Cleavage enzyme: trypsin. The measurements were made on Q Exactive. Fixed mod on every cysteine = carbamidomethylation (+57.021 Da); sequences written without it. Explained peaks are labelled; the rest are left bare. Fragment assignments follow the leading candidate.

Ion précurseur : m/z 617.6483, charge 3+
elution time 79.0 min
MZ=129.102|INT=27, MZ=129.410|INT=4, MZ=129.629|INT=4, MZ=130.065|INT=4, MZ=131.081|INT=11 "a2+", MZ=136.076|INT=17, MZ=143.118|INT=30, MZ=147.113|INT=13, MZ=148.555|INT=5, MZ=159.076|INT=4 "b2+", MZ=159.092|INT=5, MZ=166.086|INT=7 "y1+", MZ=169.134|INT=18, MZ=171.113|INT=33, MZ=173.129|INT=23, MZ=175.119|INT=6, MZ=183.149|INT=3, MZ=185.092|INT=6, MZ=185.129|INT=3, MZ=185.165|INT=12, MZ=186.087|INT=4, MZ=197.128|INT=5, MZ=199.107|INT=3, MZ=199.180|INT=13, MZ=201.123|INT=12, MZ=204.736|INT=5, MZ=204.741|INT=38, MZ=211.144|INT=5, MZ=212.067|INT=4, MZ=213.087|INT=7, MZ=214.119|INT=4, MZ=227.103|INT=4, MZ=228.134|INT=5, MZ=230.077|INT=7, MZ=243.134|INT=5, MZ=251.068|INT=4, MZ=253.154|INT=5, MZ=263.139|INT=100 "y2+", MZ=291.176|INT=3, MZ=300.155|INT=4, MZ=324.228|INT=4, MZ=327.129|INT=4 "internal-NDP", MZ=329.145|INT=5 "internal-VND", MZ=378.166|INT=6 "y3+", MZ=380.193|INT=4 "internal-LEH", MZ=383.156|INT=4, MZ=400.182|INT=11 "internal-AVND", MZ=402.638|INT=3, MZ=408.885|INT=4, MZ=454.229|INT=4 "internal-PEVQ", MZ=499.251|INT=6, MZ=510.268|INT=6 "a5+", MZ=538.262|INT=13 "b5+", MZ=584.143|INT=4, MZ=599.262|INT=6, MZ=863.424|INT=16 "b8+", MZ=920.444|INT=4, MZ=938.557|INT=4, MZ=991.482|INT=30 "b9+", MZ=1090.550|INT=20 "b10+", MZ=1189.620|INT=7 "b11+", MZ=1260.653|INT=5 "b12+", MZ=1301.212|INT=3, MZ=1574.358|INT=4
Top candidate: ASLEHPEVQVVAVNDPF
Confidence: 0.99
PTMs: none; Formula: C83H127N21O27; Calculated mass: 1849.9210 Da; Matched intensity: 39%; Backbone bonds with an ion: 10 of 16; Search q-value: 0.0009; Peptide ends: one end was not made by the enzyme